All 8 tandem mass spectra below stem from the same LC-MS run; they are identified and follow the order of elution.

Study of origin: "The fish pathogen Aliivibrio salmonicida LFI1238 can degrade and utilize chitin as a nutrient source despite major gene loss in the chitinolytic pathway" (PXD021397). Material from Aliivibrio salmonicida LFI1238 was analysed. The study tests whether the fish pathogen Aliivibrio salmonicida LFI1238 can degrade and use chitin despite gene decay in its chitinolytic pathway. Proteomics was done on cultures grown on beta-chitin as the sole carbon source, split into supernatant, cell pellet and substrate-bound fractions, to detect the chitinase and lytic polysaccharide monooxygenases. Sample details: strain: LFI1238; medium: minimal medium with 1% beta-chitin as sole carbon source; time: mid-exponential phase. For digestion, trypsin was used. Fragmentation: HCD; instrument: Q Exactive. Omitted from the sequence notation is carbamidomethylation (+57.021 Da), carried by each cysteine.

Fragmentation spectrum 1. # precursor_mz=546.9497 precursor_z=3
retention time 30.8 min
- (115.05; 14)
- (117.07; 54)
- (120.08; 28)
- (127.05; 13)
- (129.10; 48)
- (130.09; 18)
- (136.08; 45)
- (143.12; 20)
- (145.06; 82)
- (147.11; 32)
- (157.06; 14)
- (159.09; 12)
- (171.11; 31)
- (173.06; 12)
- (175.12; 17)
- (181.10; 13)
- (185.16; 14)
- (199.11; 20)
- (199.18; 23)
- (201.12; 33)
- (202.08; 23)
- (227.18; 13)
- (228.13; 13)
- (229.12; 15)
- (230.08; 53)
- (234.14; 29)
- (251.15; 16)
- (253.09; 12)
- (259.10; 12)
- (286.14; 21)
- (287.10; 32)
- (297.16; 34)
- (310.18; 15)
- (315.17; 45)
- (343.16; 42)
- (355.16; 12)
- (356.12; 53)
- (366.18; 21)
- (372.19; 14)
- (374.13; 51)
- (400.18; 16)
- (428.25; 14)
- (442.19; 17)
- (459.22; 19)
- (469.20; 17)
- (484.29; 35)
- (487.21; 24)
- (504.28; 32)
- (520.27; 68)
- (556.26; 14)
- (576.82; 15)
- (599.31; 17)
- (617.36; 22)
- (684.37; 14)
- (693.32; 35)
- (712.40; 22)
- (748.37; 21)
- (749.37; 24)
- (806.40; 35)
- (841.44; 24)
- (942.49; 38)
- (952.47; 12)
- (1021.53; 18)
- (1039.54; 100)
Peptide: SGGGDILPTELDHISK - very high
Modified residues: none | Theoretical neutral mass: 1637.8261 Da | Bond coverage: 13 of 15 | Protein match: Na(+)-translocating NADH-quinone reductase subunit F (nqrF, B6EIC8)
Fragment matches: y1 = 147.11; y2 = 234.14; y4 = 484.29; y5 = 599.31; y6 = 712.40; y7 = 841.44; y8 = 942.49; y9 = 1039.54; y9^2 = 520.27; y10^2 = 576.82; b2 = 145.06; b3 = 202.08; b4 = 259.10; b5 = 374.13; b6 = 487.21; y1-H2O = 129.10; y1-NH3 = 130.09; y9-H2O = 1021.53; b2-H2O = 127.05; b5-H2O = 356.12; b6-H2O = 469.20; a2 = 117.07; a6 = 459.22; int GG = 115.05; int PT-CO = 171.11; int GD = 173.06; int PT-H2O = 181.10; int PT = 199.11; int IL-CO = 199.18; int IS = 201.12; int IL = 227.18; int DI = 229.12; int GGD = 230.08; int HI = 251.15; int DH = 253.09; int GDI = 286.14; int GGGD = 287.10; int GGDI = 343.16; int LDH = 366.18; int PTELD = 556.26; int PTELDH = 693.32

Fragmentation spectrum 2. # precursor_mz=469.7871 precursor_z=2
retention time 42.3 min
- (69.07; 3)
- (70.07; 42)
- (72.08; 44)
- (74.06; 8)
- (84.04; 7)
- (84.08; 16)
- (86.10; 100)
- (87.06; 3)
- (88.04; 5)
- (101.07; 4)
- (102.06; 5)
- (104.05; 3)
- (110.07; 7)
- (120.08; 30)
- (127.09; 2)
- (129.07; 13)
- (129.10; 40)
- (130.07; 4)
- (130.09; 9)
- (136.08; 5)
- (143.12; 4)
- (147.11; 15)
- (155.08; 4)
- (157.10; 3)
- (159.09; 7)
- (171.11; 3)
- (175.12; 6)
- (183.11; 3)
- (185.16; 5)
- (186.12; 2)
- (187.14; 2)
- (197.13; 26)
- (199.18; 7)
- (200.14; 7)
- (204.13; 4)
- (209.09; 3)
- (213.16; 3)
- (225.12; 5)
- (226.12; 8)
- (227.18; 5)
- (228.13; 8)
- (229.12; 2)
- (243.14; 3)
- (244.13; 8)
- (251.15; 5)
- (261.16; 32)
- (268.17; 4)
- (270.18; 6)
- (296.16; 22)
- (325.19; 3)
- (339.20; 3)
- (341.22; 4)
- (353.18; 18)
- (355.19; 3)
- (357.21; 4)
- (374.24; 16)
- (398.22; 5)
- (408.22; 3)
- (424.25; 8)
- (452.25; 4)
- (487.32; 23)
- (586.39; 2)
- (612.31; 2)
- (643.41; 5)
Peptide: (-17.03)-QIAGVIINK - very high
Modified residues: cyclisation to pyroglutamate on the N-terminus | Theoretical neutral mass: 937.5597 Da | Bond coverage: 7 of 8 | Protein match: Phosphate acetyltransferase (pta, B6EI60)
Fragment matches: y1 = 147.11; y2 = 261.16; y3 = 374.24; y4 = 487.32; y5 = 586.39; y6 = 643.41; b2 = 225.12; b3 = 296.16; b4 = 353.18; b5 = 452.25; y1-H2O = 129.10; y1-NH3 = 130.09; y2-H2O = 243.14; y2-NH3 = 244.13; y3-NH3 = 357.21; a1 = 84.04; a2 = 197.13; a3 = 268.17; a4 = 325.19; a5 = 424.25; int AG = 129.07; int GV = 157.10; int VI-CO = 185.16; int II-CO = 199.18; int IN-CO = 200.14; int VI = 213.16; int II = 227.18; int IN = 228.13; int GVI = 270.18; int IIN = 341.22; Imm-V = 72.08; Imm-K-NH3 = 84.08; Imm-L/I = 86.10; Imm-N = 87.06; Imm-Q = 101.07

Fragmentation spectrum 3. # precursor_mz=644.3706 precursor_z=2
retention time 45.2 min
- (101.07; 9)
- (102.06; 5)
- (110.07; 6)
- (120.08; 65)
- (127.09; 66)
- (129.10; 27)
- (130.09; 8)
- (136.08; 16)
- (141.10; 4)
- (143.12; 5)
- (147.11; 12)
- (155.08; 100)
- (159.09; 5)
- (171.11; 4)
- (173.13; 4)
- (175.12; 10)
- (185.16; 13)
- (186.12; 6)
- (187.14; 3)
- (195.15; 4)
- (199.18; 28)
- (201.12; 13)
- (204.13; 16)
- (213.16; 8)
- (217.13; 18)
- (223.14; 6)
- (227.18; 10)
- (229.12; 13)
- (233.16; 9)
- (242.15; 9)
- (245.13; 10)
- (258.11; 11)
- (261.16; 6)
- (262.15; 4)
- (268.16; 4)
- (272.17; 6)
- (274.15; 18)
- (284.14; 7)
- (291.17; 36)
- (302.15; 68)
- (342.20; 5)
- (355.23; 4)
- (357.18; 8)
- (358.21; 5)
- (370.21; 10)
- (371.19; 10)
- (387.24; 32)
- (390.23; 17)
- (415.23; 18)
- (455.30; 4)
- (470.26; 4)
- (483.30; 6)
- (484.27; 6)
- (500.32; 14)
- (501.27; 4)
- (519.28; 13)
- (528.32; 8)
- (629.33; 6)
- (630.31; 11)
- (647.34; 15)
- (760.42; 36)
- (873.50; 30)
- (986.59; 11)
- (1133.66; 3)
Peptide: GPFLLIQEVSGK - very high
Modified residues: none | Theoretical neutral mass: 1286.7234 Da | Bond coverage: 10 of 11 | Protein match: Lysine--tRNA ligase (lysS, B6EMX2)
Fragment matches: y1 = 147.11; y2 = 204.13; y3 = 291.17; y4 = 390.23; y5 = 519.28; y6 = 647.34; y7 = 760.42; y8 = 873.50; y9 = 986.59; y10 = 1133.66; b2 = 155.08; b3 = 302.15; b4 = 415.23; b5 = 528.32; y1-H2O = 129.10; y1-NH3 = 130.09; y2-H2O = 186.12; y5-H2O = 501.27; y6-H2O = 629.33; y6-NH3 = 630.31; b3-H2O = 284.14; a2 = 127.09; a3 = 274.15; a4 = 387.24; a5 = 500.32; int LL-CO = 199.18; int EV-CO = 201.12; int PF-CO = 217.13; int LL = 227.18; int EV = 229.12; int FL-CO = 233.16; int IQ = 242.15; int PF = 245.13; int QE = 258.11; int FL = 261.16; int LIQ = 355.23; int QEV = 357.18; int PFL = 358.21; int IQE = 371.19; int IQEV = 470.26; int LIQE = 484.27; Imm-Q = 101.07; Imm-E = 102.06; Imm-F = 120.08

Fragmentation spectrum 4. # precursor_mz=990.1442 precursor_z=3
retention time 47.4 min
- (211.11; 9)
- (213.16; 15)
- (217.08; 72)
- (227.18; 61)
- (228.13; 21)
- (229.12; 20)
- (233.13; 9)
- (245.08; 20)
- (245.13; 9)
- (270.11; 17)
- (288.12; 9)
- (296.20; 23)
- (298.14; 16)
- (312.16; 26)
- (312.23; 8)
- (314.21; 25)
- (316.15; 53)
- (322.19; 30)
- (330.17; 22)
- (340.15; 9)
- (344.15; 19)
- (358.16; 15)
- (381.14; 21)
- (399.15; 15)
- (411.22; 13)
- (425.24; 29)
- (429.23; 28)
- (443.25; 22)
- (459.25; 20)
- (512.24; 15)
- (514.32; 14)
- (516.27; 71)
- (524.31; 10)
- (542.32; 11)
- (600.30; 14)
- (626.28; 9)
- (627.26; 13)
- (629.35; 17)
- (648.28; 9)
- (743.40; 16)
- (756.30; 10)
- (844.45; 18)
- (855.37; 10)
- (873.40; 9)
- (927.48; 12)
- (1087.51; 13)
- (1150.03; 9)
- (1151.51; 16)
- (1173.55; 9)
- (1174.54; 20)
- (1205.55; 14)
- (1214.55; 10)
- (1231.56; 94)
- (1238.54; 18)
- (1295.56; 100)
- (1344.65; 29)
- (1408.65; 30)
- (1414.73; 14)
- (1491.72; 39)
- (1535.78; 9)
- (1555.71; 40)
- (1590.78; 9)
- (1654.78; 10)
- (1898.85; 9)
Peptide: LLSEVQGTEIDEVFIGSCM(+15.99)TNIGHFR - very high
Modified residues: oxidation on M19 | Theoretical neutral mass: 2967.4106 Da | Bond coverage: 18 of 25 | Protein match: Aconitate hydratase B (acnB, B6EL27)
Fragment matches: y2 = 322.19; y3 = 459.25; y4 = 516.27; y5 = 629.35; y6 = 743.40; y7 = 844.45; y9 = 1151.51; y10 = 1238.54; y11 = 1295.56; y11^2 = 648.28; y12 = 1408.65; y13 = 1555.71; y14 = 1654.78; y16 = 1898.85; y20^2 = 1150.03; b2 = 227.18; b3 = 314.21; b4 = 443.25; b5 = 542.32; y8-CH4SO = 927.48; y9-CH4SO = 1087.51; y10-CH4SO = 1174.54; y11-CH4SO = 1231.56; y12-CH4SO = 1344.65; y13-CH4SO = 1491.72; y14-CH4SO = 1590.78; y21-NH3^2 = 1205.55; b3-H2O = 296.20; b4-H2O = 425.24; b5-H2O = 524.31; a5 = 514.32; int EV-H2O = 211.11; int SE = 217.08; int VQ = 228.13; int EV = 229.12; int DE = 245.08; int GTE-H2O = 270.11; int GTE = 288.12; int SEV-H2O = 298.14; int LSE-H2O = 312.16; int SEV = 316.15; int LSE = 330.17; int EID-H2O = 340.15; int DEV = 344.15; int EID = 358.16; int LSEV = 429.23

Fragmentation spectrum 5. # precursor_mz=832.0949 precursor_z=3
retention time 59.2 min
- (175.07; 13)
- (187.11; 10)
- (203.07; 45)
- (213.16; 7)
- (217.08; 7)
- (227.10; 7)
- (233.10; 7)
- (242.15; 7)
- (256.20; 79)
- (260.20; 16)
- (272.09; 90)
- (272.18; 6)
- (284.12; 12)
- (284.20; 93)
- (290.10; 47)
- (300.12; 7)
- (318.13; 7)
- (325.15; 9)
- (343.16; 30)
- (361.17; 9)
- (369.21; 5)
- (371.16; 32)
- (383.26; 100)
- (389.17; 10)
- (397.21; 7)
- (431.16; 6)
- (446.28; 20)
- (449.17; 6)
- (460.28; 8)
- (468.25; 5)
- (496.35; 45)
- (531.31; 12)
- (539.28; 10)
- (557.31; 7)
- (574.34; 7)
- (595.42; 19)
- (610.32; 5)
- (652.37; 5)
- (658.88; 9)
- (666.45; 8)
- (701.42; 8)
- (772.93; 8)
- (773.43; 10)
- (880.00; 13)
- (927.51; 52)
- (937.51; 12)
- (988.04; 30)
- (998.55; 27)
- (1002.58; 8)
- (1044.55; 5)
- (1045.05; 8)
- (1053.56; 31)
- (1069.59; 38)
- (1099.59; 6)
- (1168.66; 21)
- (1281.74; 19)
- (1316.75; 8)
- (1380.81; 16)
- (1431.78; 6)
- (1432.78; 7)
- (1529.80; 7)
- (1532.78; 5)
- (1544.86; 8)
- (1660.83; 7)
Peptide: SDSVMTDTILDSARPAFIQWLK - very high
Modified residues: none | Theoretical neutral mass: 2493.2574 Da | Bond coverage: 13 of 21 | Protein match: Methyl-accepting chemotaxis protein (VSAL_I1636, B6EMD7)
Fragment matches: y2 = 260.20; y3 = 446.28; y4 = 574.34; y8 = 1002.58; y11 = 1316.75; y11^2 = 658.88; y12 = 1431.78; y13 = 1544.86; y13^2 = 772.93; y15^2 = 880.00; y16^2 = 937.51; y17^2 = 988.04; y18^2 = 1053.56; b2 = 203.07; b3 = 290.10; b4 = 389.17; y4-NH3 = 557.31; y18-H2O^2 = 1044.55; y18-NH3^2 = 1045.05; b3-H2O = 272.09; b4-H2O = 371.16; a2 = 175.07; a4 = 361.17; int TDT-H2O = 300.12; int TDT = 318.13; int MTDT = 449.17; y13^2+i = 773.43; y12+i = 1432.78

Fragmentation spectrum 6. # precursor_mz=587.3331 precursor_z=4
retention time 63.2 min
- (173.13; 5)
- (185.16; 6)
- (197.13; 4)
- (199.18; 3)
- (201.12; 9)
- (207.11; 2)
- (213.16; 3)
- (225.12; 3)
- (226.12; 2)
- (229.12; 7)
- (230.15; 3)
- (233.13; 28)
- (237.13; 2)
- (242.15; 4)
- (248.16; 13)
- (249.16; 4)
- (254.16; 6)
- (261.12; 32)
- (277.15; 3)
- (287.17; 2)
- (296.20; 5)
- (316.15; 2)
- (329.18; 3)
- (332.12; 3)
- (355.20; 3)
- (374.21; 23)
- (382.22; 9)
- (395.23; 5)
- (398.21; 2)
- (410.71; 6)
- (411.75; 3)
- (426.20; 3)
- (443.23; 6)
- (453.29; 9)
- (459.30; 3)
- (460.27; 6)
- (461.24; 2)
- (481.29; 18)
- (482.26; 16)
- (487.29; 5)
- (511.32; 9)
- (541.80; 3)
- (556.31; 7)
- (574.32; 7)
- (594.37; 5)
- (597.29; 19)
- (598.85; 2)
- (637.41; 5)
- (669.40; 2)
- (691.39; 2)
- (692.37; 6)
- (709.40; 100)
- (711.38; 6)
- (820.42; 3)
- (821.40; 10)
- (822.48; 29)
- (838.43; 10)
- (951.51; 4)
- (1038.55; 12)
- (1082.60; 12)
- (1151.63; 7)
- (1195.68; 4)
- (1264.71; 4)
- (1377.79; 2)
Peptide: RPQVLDIPYLLSIQLDSFTK - very high
Modified residues: none | Theoretical neutral mass: 2345.2995 Da | Bond coverage: 16 of 19 | Protein match: DNA-directed RNA polymerase subunit beta (rpoB, B6ENR3)
Fragment matches: y2 = 248.16; y3 = 395.23; y4 = 482.26; y5 = 597.29; y7 = 838.43; y8 = 951.51; y9 = 1038.55; y10 = 1151.63; y11 = 1264.71; b2 = 254.16; b3 = 382.22; b4 = 481.29; b5 = 594.37; b6 = 709.40; b6^2 = 355.20; b7 = 822.48; b7^2 = 411.75; b8^2 = 460.27; b9 = 1082.60; b9^2 = 541.80; b10 = 1195.68; y2-H2O = 230.15; y7-H2O = 820.42; y7-NH3 = 821.40; y7-H2O^2 = 410.71; b2-NH3 = 237.13; b6-H2O = 691.39; b6-NH3 = 692.37; b12-H2O = 1377.79; a4 = 453.29; int LS-CO = 173.13; int VL-CO = 185.16; int LS = 201.12; int VL = 213.16; int PQ = 226.12; int LD = 229.12; int PY-CO = 233.13; int IQ = 242.15; int YL-CO = 249.16; int PY = 261.12; int YL = 277.15; int LDS = 316.15; int SIQ = 329.18; int IPY = 374.21; int IPYL = 487.29; int PYLLS = 574.32

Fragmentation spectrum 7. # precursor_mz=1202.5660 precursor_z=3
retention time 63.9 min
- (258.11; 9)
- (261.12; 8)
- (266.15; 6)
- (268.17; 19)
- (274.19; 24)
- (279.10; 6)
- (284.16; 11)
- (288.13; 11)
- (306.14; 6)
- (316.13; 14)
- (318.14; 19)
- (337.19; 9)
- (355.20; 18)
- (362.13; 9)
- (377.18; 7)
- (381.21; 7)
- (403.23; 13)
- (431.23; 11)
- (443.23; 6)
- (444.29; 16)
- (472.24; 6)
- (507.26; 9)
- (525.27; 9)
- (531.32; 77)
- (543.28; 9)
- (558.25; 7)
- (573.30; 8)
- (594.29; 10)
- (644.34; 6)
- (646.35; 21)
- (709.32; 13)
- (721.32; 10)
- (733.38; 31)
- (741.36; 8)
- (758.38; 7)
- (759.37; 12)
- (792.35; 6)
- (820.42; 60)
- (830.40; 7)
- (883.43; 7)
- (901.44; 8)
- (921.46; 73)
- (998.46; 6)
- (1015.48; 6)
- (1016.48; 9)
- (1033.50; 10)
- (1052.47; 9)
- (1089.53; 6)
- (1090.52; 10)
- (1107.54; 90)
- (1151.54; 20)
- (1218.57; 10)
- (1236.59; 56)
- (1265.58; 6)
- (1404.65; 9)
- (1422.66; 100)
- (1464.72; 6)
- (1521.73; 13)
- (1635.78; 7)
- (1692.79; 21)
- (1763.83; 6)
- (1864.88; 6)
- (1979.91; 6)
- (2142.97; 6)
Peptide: STSPVASFAANPYGIYDTAGNVWEWTSSDSGIVR - very high
Modified residues: none | Theoretical neutral mass: 3604.6747 Da | Bond coverage: 20 of 33 | Protein match: Exported protein (VSAL_II0821, B6ES89)
Fragment matches: y2 = 274.19; y4 = 444.29; y5 = 531.32; y6 = 646.35; y7 = 733.38; y8 = 820.42; y9 = 921.46; y10 = 1107.54; y11 = 1236.59; y12 = 1422.66; y13 = 1521.73; y14 = 1635.78; y15 = 1692.79; y16 = 1763.83; y17 = 1864.88; y18 = 1979.91; y19 = 2142.97; b5 = 472.24; b6 = 543.28; b11 = 1033.50; y10-H2O = 1089.53; y10-NH3 = 1090.52; y11-H2O = 1218.57; y12-H2O = 1404.65; b3-H2O = 258.11; b6-H2O = 525.27; b8-H2O = 759.37; b9-H2O = 830.40; b10-H2O = 901.44; b11-H2O = 1015.48; int PY = 261.12; int SPV-H2O = 266.15; int PVA = 268.17; int YD = 279.10; int SPV = 284.16; int WT = 288.13; int ASF = 306.14; int WE = 316.13; int PYG = 318.14; int SPVA = 355.20; int ASFA = 377.18; int PYGI = 431.23; int PVASFA = 573.30; int PYGIY = 594.29; int PYGIYD = 709.32

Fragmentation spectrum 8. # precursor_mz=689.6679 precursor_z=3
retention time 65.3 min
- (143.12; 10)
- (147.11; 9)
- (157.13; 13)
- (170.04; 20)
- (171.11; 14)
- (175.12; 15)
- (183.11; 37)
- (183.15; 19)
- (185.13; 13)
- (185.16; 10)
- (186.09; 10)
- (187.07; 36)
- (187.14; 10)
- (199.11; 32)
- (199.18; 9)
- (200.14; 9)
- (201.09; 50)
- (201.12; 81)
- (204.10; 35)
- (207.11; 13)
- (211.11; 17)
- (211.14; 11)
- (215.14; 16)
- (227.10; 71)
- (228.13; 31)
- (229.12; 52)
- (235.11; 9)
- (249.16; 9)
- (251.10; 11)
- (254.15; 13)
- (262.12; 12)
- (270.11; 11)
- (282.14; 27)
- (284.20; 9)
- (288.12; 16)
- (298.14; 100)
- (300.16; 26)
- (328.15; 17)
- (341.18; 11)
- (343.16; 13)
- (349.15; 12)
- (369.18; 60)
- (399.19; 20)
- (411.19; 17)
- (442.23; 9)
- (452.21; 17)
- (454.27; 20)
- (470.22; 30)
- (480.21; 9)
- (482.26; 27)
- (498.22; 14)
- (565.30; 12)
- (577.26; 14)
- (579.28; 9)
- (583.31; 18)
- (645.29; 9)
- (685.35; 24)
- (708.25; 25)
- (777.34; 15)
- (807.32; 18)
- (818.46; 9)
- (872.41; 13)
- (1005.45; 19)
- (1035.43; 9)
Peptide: EVAESFNLDYITPEAALNA - high
Modified residues: none | Theoretical neutral mass: 2065.9844 Da | Bond coverage: 6 of 18 | Protein match: Alanine dehydrogenase (aladh, B6ENN0)
Fragment matches: y2 = 204.10; y7 = 685.35; b2 = 229.12; b3 = 300.16; b7 = 777.34; b9 = 1005.45; y2-H2O = 186.09; y2-NH3 = 187.07; y5-NH3 = 442.23; b2-H2O = 211.11; b3-H2O = 282.14; b4-H2O = 411.19; b5-H2O = 498.22; b6-H2O = 645.29; b8-H2O = 872.41; a2 = 201.12; int AES-H2O = 270.11; int AES = 288.12; int PEA = 298.14; int TPE = 328.15; int NLD = 343.16; int SFN = 349.15; int PEAA = 369.18; int TPEA = 399.19; int PEAAL = 482.26